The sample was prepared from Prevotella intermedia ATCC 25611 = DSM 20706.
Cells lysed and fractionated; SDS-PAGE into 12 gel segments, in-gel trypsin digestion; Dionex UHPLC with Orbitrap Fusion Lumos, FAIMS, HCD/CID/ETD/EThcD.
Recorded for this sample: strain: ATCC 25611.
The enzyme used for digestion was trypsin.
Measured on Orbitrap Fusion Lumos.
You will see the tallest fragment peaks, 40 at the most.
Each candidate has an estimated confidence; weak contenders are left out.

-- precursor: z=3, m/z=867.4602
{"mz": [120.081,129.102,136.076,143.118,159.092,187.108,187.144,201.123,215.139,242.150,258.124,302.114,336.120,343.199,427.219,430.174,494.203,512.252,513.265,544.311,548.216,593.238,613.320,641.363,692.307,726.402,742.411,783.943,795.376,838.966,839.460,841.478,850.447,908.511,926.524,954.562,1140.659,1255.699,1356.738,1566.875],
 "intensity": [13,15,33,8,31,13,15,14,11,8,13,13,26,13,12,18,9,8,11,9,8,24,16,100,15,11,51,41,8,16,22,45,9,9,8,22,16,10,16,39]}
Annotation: 129.102 (y1-H2O), 136.076 (imm(Y)), 159.092 (imm(W)), 187.144 (int(TI-CO)), 201.123 (y2-NH3), 215.139 (int(TI)), 242.150 (int(IQ)), 258.124 (int(WA)), 302.114 (int(DW)), 336.120 (b3), 343.199 (int(TIQ)), 427.219 (int(PLTD)), 430.174 (int(GDWA)), 544.311 (y6), 593.238 (b5), 613.320 (int(PLTDK[+58.0055])), 641.363 (y7), 692.307 (b6), 726.402 (int(PLTDK[+58.0055]L)), 742.411 (y8), 783.943 (y15²⁺), 838.966 (y16-H2O²⁺), 839.460 (y16-NH3²⁺), 841.478 (y9), 954.562 (y10), 1140.659 (y11), 1255.699 (y12), 1356.738 (y13), 1566.875 (y15)
Candidate peptides:
1. YGDWAVTIQPLTDK[+58.0055]LVTPPASAAK	0.75
2. none of these	0.25